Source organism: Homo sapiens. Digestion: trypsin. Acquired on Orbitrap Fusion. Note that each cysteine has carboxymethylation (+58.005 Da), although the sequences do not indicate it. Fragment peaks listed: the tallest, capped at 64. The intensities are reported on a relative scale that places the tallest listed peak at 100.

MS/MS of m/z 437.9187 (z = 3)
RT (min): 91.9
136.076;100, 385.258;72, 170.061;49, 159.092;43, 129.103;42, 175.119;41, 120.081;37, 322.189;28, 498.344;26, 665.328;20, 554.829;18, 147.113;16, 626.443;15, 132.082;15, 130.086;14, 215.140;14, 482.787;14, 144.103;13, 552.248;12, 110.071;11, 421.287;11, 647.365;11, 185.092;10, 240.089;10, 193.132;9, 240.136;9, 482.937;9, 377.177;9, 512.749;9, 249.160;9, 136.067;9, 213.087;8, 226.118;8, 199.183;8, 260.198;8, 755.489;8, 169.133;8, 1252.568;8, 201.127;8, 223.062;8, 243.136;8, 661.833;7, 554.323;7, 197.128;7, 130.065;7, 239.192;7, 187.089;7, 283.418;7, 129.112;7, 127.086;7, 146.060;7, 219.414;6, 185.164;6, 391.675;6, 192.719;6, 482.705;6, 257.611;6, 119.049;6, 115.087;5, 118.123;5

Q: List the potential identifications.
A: WQELEKLPLR [99%]

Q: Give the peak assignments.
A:
175.12 → y1
385.26 → y3
193.13 → y3^2+
498.34 → y4
626.44 → y5
755.49 → y6
554.32 → y9-H2O^2+
554.83 → y9-NH3^2+
159.09 → imm W